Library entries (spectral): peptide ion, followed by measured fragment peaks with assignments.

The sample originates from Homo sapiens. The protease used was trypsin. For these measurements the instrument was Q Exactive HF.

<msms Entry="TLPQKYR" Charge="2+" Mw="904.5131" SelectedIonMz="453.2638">
<peakList>
<Peak mz="101.071" y="81" ann="immonium Q"/>
<Peak mz="107.722" y="19"/>
<Peak mz="110.072" y="219"/>
<Peak mz="114.825" y="18"/>
<Peak mz="115.087" y="78"/>
<Peak mz="129.102" y="189"/>
<Peak mz="130.086" y="32"/>
<Peak mz="134.615" y="18"/>
<Peak mz="136.076" y="255" ann="immonium Y"/>
<Peak mz="142.122" y="22"/>
<Peak mz="143.118" y="34"/>
<Peak mz="147.113" y="76"/>
<Peak mz="157.108" y="21" ann="y1-H2O"/>
<Peak mz="166.062" y="26"/>
<Peak mz="171.149" y="22"/>
<Peak mz="175.119" y="279" ann="y1"/>
<Peak mz="187.144" y="1000" ann="a2"/>
<Peak mz="187.163" y="37"/>
<Peak mz="192.102" y="90"/>
<Peak mz="198.124" y="17" ann="internal-PQ-CO"/>
<Peak mz="214.527" y="18"/>
<Peak mz="215.139" y="108" ann="b2"/>
<Peak mz="226.118" y="121" ann="internal-PQ"/>
<Peak mz="237.124" y="70"/>
<Peak mz="247.107" y="33"/>
<Peak mz="249.097" y="28"/>
<Peak mz="256.158" y="91"/>
<Peak mz="266.162" y="32"/>
<Peak mz="267.109" y="21"/>
<Peak mz="267.204" y="20"/>
<Peak mz="275.123" y="27"/>
<Peak mz="282.661" y="20"/>
<Peak mz="283.113" y="25"/>
<Peak mz="289.160" y="24" ann="y4-NH3++"/>
<Peak mz="292.119" y="18"/>
<Peak mz="311.674" y="71"/>
<Peak mz="328.679" y="146"/>
<Peak mz="338.182" y="91" ann="y2"/>
<Peak mz="346.086" y="22"/>
<Peak mz="346.198" y="894" ann="y5++"/>
<Peak mz="371.200" y="85"/>
<Peak mz="374.250" y="100"/>
<Peak mz="388.720" y="101"/>
<Peak mz="411.717" y="83"/>
<Peak mz="412.211" y="26"/>
<Peak mz="420.720" y="78"/>
<Peak mz="443.728" y="37"/>
<Peak mz="466.277" y="150" ann="y3"/>
<Peak mz="511.309" y="149"/>
<Peak mz="517.271" y="24"/>
<Peak mz="553.188" y="22"/>
<Peak mz="594.334" y="217" ann="y4"/>
<Peak mz="640.350" y="78"/>
<Peak mz="689.938" y="19"/>
<Peak mz="691.389" y="922" ann="y5"/>
<Peak mz="741.397" y="42"/>
<Peak mz="928.571" y="19"/>
</peakList>
</msms>
Confidence: probable